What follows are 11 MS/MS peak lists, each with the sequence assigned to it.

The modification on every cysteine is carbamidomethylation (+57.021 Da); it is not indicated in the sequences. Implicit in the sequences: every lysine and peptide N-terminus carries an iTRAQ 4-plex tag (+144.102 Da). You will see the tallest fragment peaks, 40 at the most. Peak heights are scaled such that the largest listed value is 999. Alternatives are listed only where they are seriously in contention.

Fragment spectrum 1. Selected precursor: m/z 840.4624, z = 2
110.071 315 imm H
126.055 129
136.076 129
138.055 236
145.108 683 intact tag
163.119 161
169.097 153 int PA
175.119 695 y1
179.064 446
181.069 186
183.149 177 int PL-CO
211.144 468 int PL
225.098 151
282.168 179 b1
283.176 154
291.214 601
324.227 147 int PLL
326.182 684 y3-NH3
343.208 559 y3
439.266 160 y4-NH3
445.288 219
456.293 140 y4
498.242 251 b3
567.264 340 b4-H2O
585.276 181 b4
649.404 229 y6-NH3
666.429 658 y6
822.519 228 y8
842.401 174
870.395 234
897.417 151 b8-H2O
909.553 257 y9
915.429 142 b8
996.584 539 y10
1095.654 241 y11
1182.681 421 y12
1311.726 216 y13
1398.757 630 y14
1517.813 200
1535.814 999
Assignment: HSESVSSGVPLLPAR
Posterior probability: 99%
Chemical formula: C70[13C]3H122N21[15N]O23 | Precursor mass error: -1.3 ppm | Neutral mass: 1678.910 Da

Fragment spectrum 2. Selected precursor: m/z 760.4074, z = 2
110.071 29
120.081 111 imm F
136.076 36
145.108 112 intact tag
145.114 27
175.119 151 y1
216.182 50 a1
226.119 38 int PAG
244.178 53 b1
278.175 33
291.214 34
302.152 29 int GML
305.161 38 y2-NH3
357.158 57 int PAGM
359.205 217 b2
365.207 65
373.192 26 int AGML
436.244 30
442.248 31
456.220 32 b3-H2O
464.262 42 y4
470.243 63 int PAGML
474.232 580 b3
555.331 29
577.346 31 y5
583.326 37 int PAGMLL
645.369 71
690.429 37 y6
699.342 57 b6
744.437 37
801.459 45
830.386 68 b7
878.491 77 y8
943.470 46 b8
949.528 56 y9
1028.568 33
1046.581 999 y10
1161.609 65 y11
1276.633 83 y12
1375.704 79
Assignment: VDDPAGMLLAAFR
Posterior probability: 99%
Chemical formula: C65[13C]3H110N17[15N]O19S | Precursor mass error: +1.1 ppm | Protein: Tapasin (Tapbp, Q9R233) | Protein positions: 71-83 | Organism: Mus musculus | Neutral mass: 1518.800 Da

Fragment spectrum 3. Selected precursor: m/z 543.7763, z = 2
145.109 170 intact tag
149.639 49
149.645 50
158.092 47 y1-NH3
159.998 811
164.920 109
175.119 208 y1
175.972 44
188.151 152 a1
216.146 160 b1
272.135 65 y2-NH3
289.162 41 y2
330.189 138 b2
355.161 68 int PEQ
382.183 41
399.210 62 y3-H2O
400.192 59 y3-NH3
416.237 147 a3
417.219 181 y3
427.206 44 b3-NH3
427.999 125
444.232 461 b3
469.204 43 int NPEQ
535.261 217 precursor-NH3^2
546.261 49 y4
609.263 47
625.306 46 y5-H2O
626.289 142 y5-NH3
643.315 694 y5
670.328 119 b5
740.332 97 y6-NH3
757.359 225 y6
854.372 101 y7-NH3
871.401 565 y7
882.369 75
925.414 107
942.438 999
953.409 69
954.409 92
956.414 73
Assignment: ANNPEQNR
Posterior probability: 99%
Chemical formula: C40[13C]3H71N16[15N]O16 | Precursor mass error: +4.1 ppm | Protein: Staphylococcal nuclease domain-containing protein 1 (Snd1, Q78PY7) | Protein positions: 141-148 | Organism: Mus musculus | Neutral mass: 1085.538 Da

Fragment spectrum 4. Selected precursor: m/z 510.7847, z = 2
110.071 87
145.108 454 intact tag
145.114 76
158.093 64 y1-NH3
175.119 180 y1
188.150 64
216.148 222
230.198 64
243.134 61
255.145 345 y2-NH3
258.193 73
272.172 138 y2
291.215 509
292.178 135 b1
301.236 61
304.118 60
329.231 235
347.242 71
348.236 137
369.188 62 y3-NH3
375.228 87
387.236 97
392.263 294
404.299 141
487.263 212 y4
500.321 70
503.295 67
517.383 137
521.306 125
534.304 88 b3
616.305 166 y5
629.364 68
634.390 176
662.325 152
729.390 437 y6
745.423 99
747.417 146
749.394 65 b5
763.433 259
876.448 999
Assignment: FLETNPR
Posterior probability: 99%
Chemical formula: C43[13C]3H73N12[15N]O13 | Precursor mass error: +2.6 ppm | Protein: Cystathionine gamma-lyase (Cth, Q8VCN5) | Protein positions: 278-284 | Organism: Mus musculus | Neutral mass: 1019.555 Da

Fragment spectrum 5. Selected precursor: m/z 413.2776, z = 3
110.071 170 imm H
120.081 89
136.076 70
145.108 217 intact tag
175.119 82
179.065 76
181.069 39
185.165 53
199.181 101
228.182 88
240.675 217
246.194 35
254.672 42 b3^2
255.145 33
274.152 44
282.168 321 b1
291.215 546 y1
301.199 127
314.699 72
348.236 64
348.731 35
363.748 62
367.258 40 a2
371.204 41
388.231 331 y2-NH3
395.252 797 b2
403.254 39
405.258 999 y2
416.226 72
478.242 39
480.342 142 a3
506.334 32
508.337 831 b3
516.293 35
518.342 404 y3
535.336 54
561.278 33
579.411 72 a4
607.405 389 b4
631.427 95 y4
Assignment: HLIVLINK
Posterior probability: 99%
Chemical formula: C53[13C]6H104N14[15N]2O12 | Precursor mass error: -4.2 ppm | Protein: Eukaryotic peptide chain release factor GTP-binding subunit ERF3A (Gspt1, Q8R050) | Protein positions: 351-358 | Organism: Mus musculus | Neutral mass: 1236.811 Da

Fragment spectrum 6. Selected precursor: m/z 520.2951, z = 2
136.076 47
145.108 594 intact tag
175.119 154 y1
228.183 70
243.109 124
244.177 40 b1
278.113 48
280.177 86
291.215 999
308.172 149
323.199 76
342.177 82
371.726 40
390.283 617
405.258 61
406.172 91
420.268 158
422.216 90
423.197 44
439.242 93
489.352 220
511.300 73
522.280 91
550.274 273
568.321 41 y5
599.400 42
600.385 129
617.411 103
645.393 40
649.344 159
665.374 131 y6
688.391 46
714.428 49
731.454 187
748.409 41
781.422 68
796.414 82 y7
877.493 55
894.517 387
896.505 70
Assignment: VMPPPQAR
Posterior probability: 90%
Chemical formula: C43[13C]3H78N13[15N]O11S | Precursor mass error: -0.9 ppm | Protein: NADH dehydrogenase (Ubiquinone) flavoprotein 3 (Ndufv3, Q91WP8) | Protein positions: 128-135 | Organism: Mus musculus | Neutral mass: 1038.576 Da

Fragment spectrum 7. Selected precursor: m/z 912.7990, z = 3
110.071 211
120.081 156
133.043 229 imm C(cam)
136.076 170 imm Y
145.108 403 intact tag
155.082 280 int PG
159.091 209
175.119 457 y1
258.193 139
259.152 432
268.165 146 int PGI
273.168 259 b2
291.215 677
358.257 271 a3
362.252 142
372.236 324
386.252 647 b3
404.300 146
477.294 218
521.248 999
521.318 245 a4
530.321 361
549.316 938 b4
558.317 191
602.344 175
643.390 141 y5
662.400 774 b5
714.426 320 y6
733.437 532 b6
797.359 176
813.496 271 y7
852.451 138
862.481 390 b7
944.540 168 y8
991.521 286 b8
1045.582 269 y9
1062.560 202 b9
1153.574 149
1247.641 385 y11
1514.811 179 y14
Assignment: GAIYLAEEACPGISDTMVAQLVQR
Posterior probability: 99%
Chemical formula: C115[13C]3H194N31[15N]O38S2 | Precursor mass error: +0.3 ppm | Protein: Serine/threonine-protein kinase 24 (Stk24, Q99KH8) | Protein positions: 394-417 | Organism: Mus musculus | Neutral mass: 2735.375 Da

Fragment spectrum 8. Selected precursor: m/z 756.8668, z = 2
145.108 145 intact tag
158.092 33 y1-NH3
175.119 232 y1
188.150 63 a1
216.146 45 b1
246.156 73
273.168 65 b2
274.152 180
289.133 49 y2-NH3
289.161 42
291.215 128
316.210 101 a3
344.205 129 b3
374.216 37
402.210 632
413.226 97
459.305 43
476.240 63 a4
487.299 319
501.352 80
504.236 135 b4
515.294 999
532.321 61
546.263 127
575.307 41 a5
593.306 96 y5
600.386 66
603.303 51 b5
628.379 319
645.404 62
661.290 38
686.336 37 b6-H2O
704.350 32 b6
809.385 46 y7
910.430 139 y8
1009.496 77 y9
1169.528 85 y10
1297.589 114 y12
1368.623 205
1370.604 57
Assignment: AGACVTSESTVMR
Posterior probability: 99%
Chemical formula: C57[13C]3H105N18[15N]O22S2 | Precursor mass error: -0.2 ppm | Protein: Protein adenylyltransferase SelO, mitochondrial (Selenoo, Q9DBC0) | Protein positions: 217-229 | Organism: Mus musculus | Neutral mass: 1511.719 Da

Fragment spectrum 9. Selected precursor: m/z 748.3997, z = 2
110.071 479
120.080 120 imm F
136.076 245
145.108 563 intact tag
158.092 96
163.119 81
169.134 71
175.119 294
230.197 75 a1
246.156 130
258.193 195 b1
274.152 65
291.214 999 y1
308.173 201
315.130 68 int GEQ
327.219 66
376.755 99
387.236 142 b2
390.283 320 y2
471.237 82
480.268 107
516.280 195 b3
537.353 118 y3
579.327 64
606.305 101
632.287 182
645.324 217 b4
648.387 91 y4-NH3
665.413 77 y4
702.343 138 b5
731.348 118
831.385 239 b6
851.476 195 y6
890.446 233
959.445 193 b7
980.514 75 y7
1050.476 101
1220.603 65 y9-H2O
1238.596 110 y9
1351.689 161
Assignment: LEEEGEQFVK
Posterior probability: 99%
Chemical formula: C61[13C]6H106N14[15N]2O22 | Precursor mass error: +2.6 ppm | Protein: Sterol carrier protein 2 (Scp2, P32020) | Protein positions: 444-453 | Organism: Mus musculus | Neutral mass: 1494.785 Da

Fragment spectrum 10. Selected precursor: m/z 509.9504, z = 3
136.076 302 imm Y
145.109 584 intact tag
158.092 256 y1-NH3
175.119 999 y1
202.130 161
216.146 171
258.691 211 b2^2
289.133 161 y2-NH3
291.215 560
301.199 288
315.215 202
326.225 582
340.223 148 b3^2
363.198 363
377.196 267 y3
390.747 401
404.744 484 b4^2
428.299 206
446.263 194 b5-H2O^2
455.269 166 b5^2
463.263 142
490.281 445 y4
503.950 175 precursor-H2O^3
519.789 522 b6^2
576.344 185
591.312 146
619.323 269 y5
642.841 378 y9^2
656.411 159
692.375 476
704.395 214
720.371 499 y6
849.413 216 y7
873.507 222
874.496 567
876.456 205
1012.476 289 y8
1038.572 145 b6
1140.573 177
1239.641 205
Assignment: VKYETELAMR
Posterior probability: 99%
Chemical formula: C62[13C]6H114N16[15N]2O19S | Precursor mass error: -5.0 ppm | Protein: Keratin, type I cytoskeletal 18 (Krt18, P05784) | Protein positions: 159-168 | Organism: Mus musculus | Neutral mass: 1526.829 Da

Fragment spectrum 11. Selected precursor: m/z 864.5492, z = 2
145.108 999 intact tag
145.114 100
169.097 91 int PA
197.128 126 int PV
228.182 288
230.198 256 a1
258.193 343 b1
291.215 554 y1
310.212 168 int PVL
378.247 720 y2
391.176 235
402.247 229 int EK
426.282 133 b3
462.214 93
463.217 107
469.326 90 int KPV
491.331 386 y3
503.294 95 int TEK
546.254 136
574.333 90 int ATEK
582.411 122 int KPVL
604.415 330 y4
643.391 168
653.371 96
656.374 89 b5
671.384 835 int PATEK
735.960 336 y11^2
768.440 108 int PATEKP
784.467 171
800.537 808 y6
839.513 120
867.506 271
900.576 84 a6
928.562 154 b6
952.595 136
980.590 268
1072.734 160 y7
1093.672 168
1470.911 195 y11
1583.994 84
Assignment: LPATEKPVLLSK
Posterior probability: 99%
Chemical formula: C72[13C]9H142N17[15N]3O20 | Precursor mass error: -4.8 ppm | Protein: Hypoxia up-regulated protein 1 (Hyou1, Q9JKR6) | Protein positions: 878-889 | Organism: Mus musculus | Neutral mass: 1727.084 Da

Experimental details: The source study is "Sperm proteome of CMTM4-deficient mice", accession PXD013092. Sample origin: Mus musculus. Sample conditions: material: sperm; itraq mix: Cmtm4 knockout and wild type. Protein cleavage by trypsin. The spectra were recorded on Q Exactive.